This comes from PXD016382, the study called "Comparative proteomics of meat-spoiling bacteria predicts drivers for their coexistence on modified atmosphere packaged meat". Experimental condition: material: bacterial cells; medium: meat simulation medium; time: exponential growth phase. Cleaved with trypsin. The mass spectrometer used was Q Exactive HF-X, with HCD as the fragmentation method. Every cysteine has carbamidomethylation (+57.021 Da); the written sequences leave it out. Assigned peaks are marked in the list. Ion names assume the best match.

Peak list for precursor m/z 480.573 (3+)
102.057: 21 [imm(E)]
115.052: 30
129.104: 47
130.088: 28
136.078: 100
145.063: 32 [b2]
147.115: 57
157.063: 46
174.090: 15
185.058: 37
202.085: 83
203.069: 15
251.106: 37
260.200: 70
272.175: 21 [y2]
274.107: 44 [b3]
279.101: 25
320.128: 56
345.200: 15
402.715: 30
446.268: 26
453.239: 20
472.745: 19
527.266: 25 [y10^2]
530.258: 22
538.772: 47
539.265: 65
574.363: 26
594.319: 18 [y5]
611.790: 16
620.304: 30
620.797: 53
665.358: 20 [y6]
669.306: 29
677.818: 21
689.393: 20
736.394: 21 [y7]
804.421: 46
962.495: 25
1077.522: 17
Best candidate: SGEITSEAAANHPR
Confidence in the match: fairly confident
Mods: none
Chemical formula: C58H94N20O23
Calculated mass: 1438.6801 Da
Explained intensity: 15%
Backbone bonds with an ion: 7 of 13
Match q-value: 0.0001
Source protein: protein-serine/threonine phosphatase (RAK27_17170, A0AAW9JXT2)
Order not shown by the fragments: S1-G2, T5-E7, A10-H12, P13-R14